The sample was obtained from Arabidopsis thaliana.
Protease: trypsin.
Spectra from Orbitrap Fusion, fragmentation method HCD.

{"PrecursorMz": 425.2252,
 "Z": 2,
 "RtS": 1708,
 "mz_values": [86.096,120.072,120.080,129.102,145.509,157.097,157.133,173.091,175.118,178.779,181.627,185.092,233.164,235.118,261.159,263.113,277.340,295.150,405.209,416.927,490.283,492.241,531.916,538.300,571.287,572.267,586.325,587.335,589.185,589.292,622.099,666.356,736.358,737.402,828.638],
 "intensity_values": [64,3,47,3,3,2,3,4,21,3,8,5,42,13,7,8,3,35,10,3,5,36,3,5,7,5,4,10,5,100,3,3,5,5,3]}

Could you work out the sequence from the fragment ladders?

Given a precursor m/z of 425.2252 and a charge of 2+, the neutral mass equals 848.436 Da.

Series: y; read from: C-terminus; start: water plus a proton (19.018):
y1 175.118: +156.100 = R
y3 405.209: +230.091 = maybe E + T, or M + V; order not shown
y4 492.241: +87.032 = S
y5 589.292: +97.051 = P
y6 736.358: +147.066 = F
Taking the last y ion from MH+ leaves 113.09 = L/I

These steps get as far as LFPS{230.091}R, leaving the gaps open. L = Leu or Ile.

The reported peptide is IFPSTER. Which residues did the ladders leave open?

TE weighs 230.090, for the gap of 230.091.
Whole peptide: calculated 848.439 Da, measured 848.436.

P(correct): 98%
Interpreted peaks:
175.12,y1 +R
405.21,y3 +TE
492.24,y4 +S
589.29,y5 +P
295.15,y5^2
736.36,y6 +F
261.16,b2 +IF
571.29,y5-H2O
572.27,y5-NH3
233.16,a2
157.10,int(PS-CO)
185.09,int(PS)
86.10,imm(L/I)
120.08,imm(F)